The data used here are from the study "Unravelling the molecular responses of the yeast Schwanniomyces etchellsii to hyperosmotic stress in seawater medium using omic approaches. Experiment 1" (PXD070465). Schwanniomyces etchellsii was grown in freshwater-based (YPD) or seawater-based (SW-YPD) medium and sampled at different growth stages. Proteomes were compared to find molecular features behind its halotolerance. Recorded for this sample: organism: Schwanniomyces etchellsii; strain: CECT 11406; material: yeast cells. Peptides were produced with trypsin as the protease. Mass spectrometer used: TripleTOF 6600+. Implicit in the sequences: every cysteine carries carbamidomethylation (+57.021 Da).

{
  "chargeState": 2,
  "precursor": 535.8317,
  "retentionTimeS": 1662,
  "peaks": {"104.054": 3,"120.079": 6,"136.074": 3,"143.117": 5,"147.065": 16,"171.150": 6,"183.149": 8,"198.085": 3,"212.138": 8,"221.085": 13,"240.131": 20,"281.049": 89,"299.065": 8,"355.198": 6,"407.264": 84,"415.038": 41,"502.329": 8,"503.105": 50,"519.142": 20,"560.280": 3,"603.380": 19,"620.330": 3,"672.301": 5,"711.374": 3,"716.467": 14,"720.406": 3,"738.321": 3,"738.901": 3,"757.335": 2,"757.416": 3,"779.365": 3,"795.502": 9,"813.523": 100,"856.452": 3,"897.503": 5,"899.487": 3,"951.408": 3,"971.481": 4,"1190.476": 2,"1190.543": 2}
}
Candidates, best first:
- GSIPLTTLLR (prob. 0.90)
Monoisotopic mass: 1069.6495 Da
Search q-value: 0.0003
Measured neutral mass: 1069.649 Da
Order taken from the database: G1-I3, T7-R10
Annotation:
* 240.131 = b3-H2O
* 355.198 = b4
* 407.264 = y7++
* 502.329 = y4
* 603.380 = y5
* 716.467 = y6
* 795.502 = y7-H2O
* 813.523 = y7